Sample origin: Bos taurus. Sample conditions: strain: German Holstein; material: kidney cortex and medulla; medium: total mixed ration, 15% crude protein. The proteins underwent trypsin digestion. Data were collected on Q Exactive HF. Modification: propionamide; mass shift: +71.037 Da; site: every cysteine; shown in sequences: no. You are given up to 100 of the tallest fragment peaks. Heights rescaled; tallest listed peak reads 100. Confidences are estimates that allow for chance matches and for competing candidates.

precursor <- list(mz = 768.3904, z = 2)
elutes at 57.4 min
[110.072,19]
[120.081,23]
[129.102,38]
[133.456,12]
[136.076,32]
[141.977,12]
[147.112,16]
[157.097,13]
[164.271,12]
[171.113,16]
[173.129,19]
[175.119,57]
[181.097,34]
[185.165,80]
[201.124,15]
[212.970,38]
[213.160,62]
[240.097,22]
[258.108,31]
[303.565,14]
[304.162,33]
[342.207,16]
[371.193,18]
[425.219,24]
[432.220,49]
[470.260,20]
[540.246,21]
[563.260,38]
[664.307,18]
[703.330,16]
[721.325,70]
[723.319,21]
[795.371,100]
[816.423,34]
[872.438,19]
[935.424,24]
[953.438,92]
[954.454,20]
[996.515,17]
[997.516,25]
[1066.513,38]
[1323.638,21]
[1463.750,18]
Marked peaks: 147.112 = y1, 425.219 = y3, 540.246 = y4, 795.371 = y7, 953.438 = y9, 1066.513 = y10, 1323.638 = y12, 213.160 = b2, 342.207 = b3, 470.260 = b4, 129.102 = y1-H2O, 935.424 = y9-H2O, 185.165 = a2, 171.113 = internal-LG, 240.097 = internal-EQ-H2O, 258.108 = internal-EQ, 371.193 = internal-IEQ, 120.081 = imm F
Candidate sequences:
#1 VIEQLGTPSADFMK (confidence 0.99)
Modifications: none
Theoretical neutral mass: 1534.7701 Da
Precursor error: -2.5 ppm
Explained intensity: 50%
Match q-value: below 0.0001
Protein match: Stress-activated protein kinase JNK (MAPK9, A0A3Q1LJU7)